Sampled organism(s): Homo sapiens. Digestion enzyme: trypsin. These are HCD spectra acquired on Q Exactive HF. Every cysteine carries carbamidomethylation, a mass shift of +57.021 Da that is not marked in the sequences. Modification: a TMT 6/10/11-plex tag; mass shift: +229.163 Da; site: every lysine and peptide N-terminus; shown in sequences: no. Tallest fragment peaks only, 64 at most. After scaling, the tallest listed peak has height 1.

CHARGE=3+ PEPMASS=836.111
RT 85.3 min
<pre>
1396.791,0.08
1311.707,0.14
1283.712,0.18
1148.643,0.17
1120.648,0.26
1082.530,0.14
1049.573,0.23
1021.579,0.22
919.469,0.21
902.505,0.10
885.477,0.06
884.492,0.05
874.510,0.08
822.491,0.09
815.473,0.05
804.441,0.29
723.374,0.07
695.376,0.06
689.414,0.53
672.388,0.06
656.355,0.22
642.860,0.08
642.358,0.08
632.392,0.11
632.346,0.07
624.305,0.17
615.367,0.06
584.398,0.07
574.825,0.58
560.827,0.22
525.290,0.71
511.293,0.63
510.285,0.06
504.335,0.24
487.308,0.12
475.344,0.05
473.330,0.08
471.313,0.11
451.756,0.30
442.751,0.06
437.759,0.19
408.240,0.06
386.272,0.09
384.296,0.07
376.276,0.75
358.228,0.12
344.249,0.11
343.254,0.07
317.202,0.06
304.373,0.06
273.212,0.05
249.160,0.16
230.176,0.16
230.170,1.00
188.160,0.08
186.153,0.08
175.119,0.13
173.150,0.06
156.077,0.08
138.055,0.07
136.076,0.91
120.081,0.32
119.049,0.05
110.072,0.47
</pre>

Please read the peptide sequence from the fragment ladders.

The precursor at m/z 836.111, charge 3+, has a neutral mass of 2505.311 Da.

We read the y series from the C-terminus, starting from water plus a proton (19.018):
y1 376.276: +357.258 = K(+229.16)
y2 504.335: +128.059 = Q
y3 632.392: +128.057 = Q
y4 689.414: +57.022 = G
y5 804.441: +115.027 = a mass that would fit D
y6 919.469: +115.028 = D
y7 1082.530: +163.061 = Y
Subtracting the last y ion from MH+: 1423.79 = a gap (residues unknown)

Series: b; read from: N-terminus; start: a proton (1.007):
b1 386.272: +385.265 = R with the terminal +229.16
b? 815.473: +429.201 = a gap (residues unknown)
b? 902.505: +87.032 = S
b? 1049.573: +147.068 = F
b? 1148.643: +99.070 = V
b? 1311.707: +163.064 = Y

Between the cleavages of b 1311.707 and y 1082.530, by the precursor mass: 113.09 = L/I

From these steps alone: R[gap 429.201]SFVYLYD[gap 115.027]GQQK. Leu and Ile weigh the same, so both are written L.

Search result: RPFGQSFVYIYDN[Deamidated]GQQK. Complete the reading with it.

429.201 = PFGQ (calculated 429.201)
115.027 = N[Deamidated] (calculated 115.027)
Its calculated mass is 2505.306 Da, and the precursor gives 2505.311.

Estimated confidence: firm
Marked peaks: 230.17 is whole tag; 136.08 is immonium Y; 376.28 is y1; 525.29 is b7²⁺; 574.83 is b8²⁺; 689.41 is y4; 120.08 is immonium F; 451.76 is b6²⁺; 804.44 is y5; 1120.65 is a8; 504.34 is y2; 1049.57 is b7; 656.36 is b9²⁺; 1021.58 is a7; 919.47 is y6; 1283.71 is a9; 1148.64 is b8; 1082.53 is y7; 1311.71 is b9; 487.31 is y2-NH3; 632.39 is y3; 902.51 is b6; 386.27 is b1; 874.51 is a6; 408.24 is b5²⁺; 615.37 is y3-NH3; 442.75 is b6-H2O²⁺; 672.39 is y4-NH3; 885.48 is b6-NH3; 815.47 is b5; 884.49 is b6-H2O